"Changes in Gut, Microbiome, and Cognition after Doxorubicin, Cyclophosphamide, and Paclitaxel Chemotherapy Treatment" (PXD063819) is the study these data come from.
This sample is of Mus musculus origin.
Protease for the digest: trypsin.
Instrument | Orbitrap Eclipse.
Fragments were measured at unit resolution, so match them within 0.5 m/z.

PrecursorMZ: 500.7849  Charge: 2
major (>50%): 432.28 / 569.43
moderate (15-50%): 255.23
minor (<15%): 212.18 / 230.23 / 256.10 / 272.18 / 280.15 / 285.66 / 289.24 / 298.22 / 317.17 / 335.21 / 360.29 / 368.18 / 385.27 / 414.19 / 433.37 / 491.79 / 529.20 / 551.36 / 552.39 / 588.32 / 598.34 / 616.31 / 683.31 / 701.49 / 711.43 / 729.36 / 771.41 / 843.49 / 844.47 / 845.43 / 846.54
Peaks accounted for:
255.23  y2-NH3+
272.18  y2+
289.24  a1+
317.17  b1+
385.27  y3+
414.19  b2-H2O+
432.28  b2+
433.37  b2+ M+1
491.79  precursor-H2O++
551.36  y5-H2O+
569.43  y5+
588.32  a4+
598.34  b4-H2O+
616.31  b4+
701.49  a5+
711.43  b5-H2O+
729.36  b5+
Peptide matches: {"[TMT6plex]-SDPSLPR": "very high"}
Theoretical neutral mass: 999.5552 Da | Mass error: +0.0 ppm | Matched intensity: 82% | Bonds covered: 4 of 6 | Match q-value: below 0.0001 | Protein match: Lactase/phlorizin hydrolase (Lct, F8VPT3) | Protein positions: 1820-1826 | Neutral mass: 999.555 Da | Residues the ladder does not order: P3-S4, P6-R7